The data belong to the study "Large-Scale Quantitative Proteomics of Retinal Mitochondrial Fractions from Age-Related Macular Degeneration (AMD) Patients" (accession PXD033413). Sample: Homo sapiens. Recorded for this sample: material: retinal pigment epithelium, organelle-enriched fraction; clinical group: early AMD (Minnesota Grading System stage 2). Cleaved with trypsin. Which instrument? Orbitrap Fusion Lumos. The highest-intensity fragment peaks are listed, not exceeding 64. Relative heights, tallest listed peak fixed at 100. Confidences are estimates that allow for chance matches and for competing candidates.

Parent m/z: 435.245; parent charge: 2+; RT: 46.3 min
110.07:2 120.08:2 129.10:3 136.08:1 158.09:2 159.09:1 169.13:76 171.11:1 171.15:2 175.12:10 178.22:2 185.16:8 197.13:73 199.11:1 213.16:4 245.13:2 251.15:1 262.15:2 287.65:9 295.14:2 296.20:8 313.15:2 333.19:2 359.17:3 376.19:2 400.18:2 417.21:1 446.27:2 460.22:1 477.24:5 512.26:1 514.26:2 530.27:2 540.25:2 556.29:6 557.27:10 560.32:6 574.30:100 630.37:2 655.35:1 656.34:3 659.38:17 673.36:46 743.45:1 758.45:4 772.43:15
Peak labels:
| m/z | ion |
|---|---|
| 175.12 | y1 +R |
| 262.15 | y2 +S |
| 376.19 | y3 +N |
| 477.24 | y4 +T |
| 574.30 | y5 +P |
| 287.65 | y5^2 |
| 673.36 | y6 +V |
| 772.43 | y7 +V |
| 197.13 | b2 +PV |
| 296.20 | b3 +V |
| 158.09 | y1-NH3 |
| 245.13 | y2-NH3 |
| 359.17 | y3-NH3 |
| 460.22 | y4-NH3 |
| 556.29 | y5-H2O |
| 557.27 | y5-NH3 |
| 655.35 | y6-H2O |
| 656.34 | y6-NH3 |
| 169.13 | a2 |
| 171.11 | internal PT-CO |
| 199.11 | internal PT |
| 295.14 | internal PTN-H2O |
| 313.15 | internal PTN |
| 400.18 | internal PTNS |
First choice: PVVPTNSR (confidence 0.99)
Chemical formula: C37H64N12O12
Intensity explained: 85%
From protein: Sterol 26-hydroxylase, mitochondrial (CYP27A1, Q02318)
Protein's organism: Homo sapiens